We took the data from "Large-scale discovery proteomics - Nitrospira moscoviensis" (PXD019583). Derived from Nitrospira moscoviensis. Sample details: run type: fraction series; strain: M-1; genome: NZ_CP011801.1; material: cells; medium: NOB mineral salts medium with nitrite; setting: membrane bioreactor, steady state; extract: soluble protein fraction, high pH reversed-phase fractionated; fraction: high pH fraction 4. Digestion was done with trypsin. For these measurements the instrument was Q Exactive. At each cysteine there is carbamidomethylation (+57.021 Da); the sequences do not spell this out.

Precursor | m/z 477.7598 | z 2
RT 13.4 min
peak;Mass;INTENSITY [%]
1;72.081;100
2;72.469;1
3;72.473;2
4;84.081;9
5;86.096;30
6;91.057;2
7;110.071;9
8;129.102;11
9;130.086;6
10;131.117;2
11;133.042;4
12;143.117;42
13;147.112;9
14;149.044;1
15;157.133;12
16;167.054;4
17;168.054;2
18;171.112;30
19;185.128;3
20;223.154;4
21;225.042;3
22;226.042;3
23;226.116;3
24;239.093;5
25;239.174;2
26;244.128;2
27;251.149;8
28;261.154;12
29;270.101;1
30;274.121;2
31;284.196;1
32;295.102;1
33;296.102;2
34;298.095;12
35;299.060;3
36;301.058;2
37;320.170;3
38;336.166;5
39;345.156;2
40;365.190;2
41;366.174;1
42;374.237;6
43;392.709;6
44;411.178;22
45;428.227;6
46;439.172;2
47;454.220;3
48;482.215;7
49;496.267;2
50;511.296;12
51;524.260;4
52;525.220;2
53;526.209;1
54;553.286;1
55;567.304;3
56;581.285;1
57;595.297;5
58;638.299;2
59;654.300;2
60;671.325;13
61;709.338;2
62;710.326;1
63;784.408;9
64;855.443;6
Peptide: VALCHINK [0.99]
PTMs: only the fixed ones
Formula: C41H71N13O11S
Mass error: -6.9 ppm
Explained intensity: 87%
Bond coverage: 7 of 7
From protein: YokE-like PH domain-containing protein (NITMOv2_0928, A0A0K2G9U2)
Residues the ladder does not order: none
Assigned peaks: V immonium 72.08, K-NH3 immonium 84.08, L/I immonium 86.10, H immonium 110.07, y1-H2O 129.10, y1-NH3 130.09, C(cam) immonium 133.04, a2 143.12, y1 147.11, AL-CO internal 157.13, b2 171.11, AL internal 185.13, HI-CO internal 223.15, y2-NH3 244.13, HI internal 251.15, y2 261.15, CH-CO internal 270.10, LC internal 274.12, b3 284.20, CH internal 298.10, y5++ 336.17, ALC internal 345.16, HIN internal 365.19, y3 374.24, y6++ 392.71, LCH internal 411.18, y7++ 428.23, ALCH internal 482.22, y4 511.30, LCHI internal 524.26, CHIN internal 525.22, a5 553.29, b5 581.29, y5-NH3 654.30, y5 671.33, y6 784.41, y7 855.44